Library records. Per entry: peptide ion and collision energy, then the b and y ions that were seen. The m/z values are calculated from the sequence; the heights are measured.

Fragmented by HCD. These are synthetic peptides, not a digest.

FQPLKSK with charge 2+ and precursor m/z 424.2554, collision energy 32
```text
572.377 <100> [y5]
276.134 <25> [b2]
362.240 <21> [y3]
234.145 <12> [y2]
475.324 <8> [y4]
286.692 <5> [y5 2+]
147.113 <4> [y1]
701.398 <1> [b6]
```

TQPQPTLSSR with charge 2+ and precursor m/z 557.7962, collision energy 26
```text
443.243 <100> [y8 2+]
885.479 <72> [y8]
230.114 <46> [b2]
660.367 <31> [y6]
455.225 <2> [b4]
788.426 <2> [y7]
175.119 <1> [y1]
327.166 <1> [b3]
507.272 <1> [y9 2+]
349.183 <1> [y3]
330.687 <1> [y6 2+]
```

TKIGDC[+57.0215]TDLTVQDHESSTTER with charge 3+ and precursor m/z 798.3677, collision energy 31
```text
230.150 <100> [b2]
809.364 <72> [y7]
809.371 <72> [y14 2+]
946.422 <58> [y8]
680.321 <57> [y6]
1025.935 <56> [y18 2+]
1189.508 <55> [y10]
343.234 <49> [b3]
1061.449 <46> [y9]
1082.477 <42> [y19 2+]
1288.576 <32> [y11]
1389.624 <31> [y12]
175.119 <30> [y1]
939.910 <24> [y16 2+]
473.715 <23> [y8 2+]
859.895 <17> [y15 2+]
593.289 <16> [y5]
751.858 <16> [y13 2+]
695.316 <14> [y12 2+]
891.388 <10> [b8]
1004.472 <9> [b9]
997.424 <9> [y17 2+]
644.792 <9> [y11 2+]
506.257 <8> [y4]
515.282 <7> [b5]
405.209 <6> [y3]
595.258 <6> [y10 2+]
1617.735 <6> [y14]
1105.519 <5> [b10]
531.228 <5> [y9 2+]
400.255 <5> [b4]
1502.708 <5> [y13]
1204.588 <5> [b11]
776.361 <4> [b7]
304.162 <4> [y2]
1447.673 <4> [b13]
1718.783 <3> [y15]
792.870 <3> [b14 2+]
```

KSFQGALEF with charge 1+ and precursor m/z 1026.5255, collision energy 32
```text
732.404 <100> [b7]
861.446 <92> [b8]
619.320 <80> [b6]
548.283 <19> [b5]
664.330 <17> [y6]
295.129 <9> [y2]
811.398 <8> [y7]
363.203 <8> [b3]
216.134 <7> [b2]
```

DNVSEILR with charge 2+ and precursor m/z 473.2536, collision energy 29
```text
617.362 <100> [y5]
230.077 <71> [b2]
716.430 <34> [y6]
530.330 <32> [y4]
401.287 <14> [y3]
175.119 <8> [y1]
288.203 <7> [y2]
329.146 <6> [b3]
358.719 <1> [y6 2+]
416.178 <1> [b4]
545.220 <1> [b5]
```

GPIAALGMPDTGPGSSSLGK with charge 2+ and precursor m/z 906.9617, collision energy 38
```text
1102.537 <100> [y12]
155.081 <95> [b2]
268.166 <71> [b3]
732.389 <56> [y8]
890.458 <55> [y10]
789.410 <43> [y9]
339.203 <36> [b4]
147.113 <30> [y1]
410.240 <29> [b5]
204.134 <28> [y2]
1290.599 <28> [y14]
404.250 <23> [y4]
491.282 <22> [y5]
578.314 <17> [y6]
317.218 <13> [y3]
1005.485 <11> [y11]
1233.578 <10> [y13]
711.386 <9> [b8]
1403.683 <7> [y15]
```

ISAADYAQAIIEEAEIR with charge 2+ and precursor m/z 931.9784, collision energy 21
```text
859.452 <100> [y7]
1043.573 <68> [y9]
972.536 <66> [y8]
746.368 <66> [y6]
1171.632 <60> [y10]
1242.669 <52> [y11]
891.421 <46> [b9]
1004.505 <43> [b10]
820.384 <34> [b8]
692.325 <29> [b7]
621.288 <29> [b6]
458.225 <26> [b5]
617.325 <24> [y5]
1117.589 <24> [b11]
488.283 <23> [y4]
417.246 <23> [y3]
1405.732 <21> [y12]
1520.759 <20> [y13]
831.920 <18> [y15 2+]
175.119 <18> [y1]
288.203 <16> [y2]
343.198 <14> [b4]
875.436 <10> [y16 2+]
1246.631 <9> [b12]
272.160 <9> [b3]
796.402 <7> [y14 2+]
1375.674 <6> [b13]
1446.711 <5> [b14]
1591.796 <5> [y14]
1575.754 <5> [b15]
1688.838 <5> [b16]
201.123 <4> [b2]
1662.833 <2> [y15]
760.883 <1> [y13 2+]
703.370 <1> [y12 2+]
```

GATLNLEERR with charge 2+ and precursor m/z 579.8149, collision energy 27
```text
331.220 <100> [y2]
175.119 <60> [y1]
984.511 <42> [b9]
460.263 <40> [y3]
230.114 <40> [b3]
816.432 <26> [y6]
515.786 <26> [y8 2+]
828.410 <23> [b8]
465.262 <15> [y7 2+]
699.367 <12> [b7]
702.389 <11> [y5]
589.305 <11> [y4]
457.241 <11> [b5]
408.720 <10> [y6 2+]
343.198 <8> [b4]
570.325 <8> [b6]
129.066 <5> [b2]
351.698 <4> [y5 2+]
929.516 <4> [y7]
```

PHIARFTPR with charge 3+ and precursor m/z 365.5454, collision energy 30
```text
499.288 <100> [y8 2+]
430.759 <86> [y7 2+]
175.119 <23> [y1]
235.119 <22> [b2]
374.217 <21> [y6 2+]
272.172 <7> [y2]
520.288 <7> [y4]
373.219 <1> [y3]
747.426 <1> [y6]
722.410 <1> [b6]
```